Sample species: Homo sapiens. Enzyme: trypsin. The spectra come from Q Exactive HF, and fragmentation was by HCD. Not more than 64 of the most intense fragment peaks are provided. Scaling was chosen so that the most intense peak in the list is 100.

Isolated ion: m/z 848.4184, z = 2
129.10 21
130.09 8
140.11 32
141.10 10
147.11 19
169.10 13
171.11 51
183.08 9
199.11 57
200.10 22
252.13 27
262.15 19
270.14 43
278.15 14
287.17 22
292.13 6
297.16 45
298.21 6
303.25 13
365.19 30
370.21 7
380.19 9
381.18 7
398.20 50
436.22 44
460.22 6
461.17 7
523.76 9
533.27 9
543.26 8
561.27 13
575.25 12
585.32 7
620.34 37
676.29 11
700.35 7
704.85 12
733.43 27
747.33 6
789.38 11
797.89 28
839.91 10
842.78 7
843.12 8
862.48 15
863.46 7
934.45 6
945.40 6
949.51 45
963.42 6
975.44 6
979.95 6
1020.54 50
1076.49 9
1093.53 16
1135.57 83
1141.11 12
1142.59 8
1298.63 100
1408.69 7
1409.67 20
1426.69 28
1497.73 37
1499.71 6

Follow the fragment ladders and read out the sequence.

Precursor (2+) at m/z 848.4184: neutral mass 1694.822 Da.

y series, read from the C-terminus, beginning at water plus a proton (19.018):
y1 147.11: +128.09 = K
y2 278.15: +131.04 = M
y3 365.19: +87.04 = S
y4 436.22: +71.03 = A
y? 620.34: +184.12 = a gap that could be A + L/I
y? 733.43: +113.09 = L/I
y? 862.48: +129.05 = E
y? 949.51: +87.03 = S
y? 1020.54: +71.03 = A
y? 1135.57: +115.03 = D
y? 1298.63: +163.06 = Y
y? 1426.69: +128.06 = Q
y? 1497.73: +71.04 = A
Last y ion to MH+: 198.10 = a gap that could be P + T

Reading from the N-terminal end, the b series starts at a proton (1.007):
b2 199.11: +198.10 = a gap that could be P + T
b3 270.14: +71.03 = A
b4 398.20: +128.06 = Q
b5 561.27: +163.07 = Y
b6 676.29: +115.02 = D
b7 747.33: +71.04 = A
b? 1076.49: +329.16 = a stretch that the mass alone does not identify

Partial sequence: {198.10}AQYDASEL{184.12}ASMK. Mass does not tell L from I, so L stands for either.

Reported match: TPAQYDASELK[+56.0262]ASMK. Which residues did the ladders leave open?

198.10: TP, 198.100 by calculation
184.12: K[+56.0262], 184.121 by calculation
Whole peptide: calculated 1694.819 Da, measured 1694.822.

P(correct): 90%
Explained peaks:
- y1-H2O, 129.10
- y1-NH3, 130.09
- PA-CO internal, 141.10
- y1, 147.11
- PA internal, 169.10
- a2, 171.11
- b2, 199.11
- AQ internal, 200.10
- b3-H2O, 252.13
- b3, 270.14
- y2, 278.15
- QY internal, 292.13
- PAQ internal, 297.16
- LK[+56.0262] internal, 298.21
- y3, 365.19
- a4, 370.21
- b4-H2O, 380.19
- b4-NH3, 381.18
- b4, 398.20
- y4, 436.22
- PAQY internal, 460.22
- a5, 533.27
- b5-H2O, 543.26
- b5, 561.27
- PAQYD internal, 575.25
- y5, 620.34
- b6, 676.29
- y12-H2O^2+, 704.85
- y6, 733.43
- b7, 747.33
- y14-NH3^2+, 789.38
- y14^2+, 797.89
- y7, 862.48
- b9-H2O, 945.40
- y8, 949.51
- y9, 1020.54
- b10, 1076.49
- y10, 1135.57
- y11, 1298.63
- y12-H2O, 1408.69
- y12-NH3, 1409.67
- y12, 1426.69
- y13, 1497.73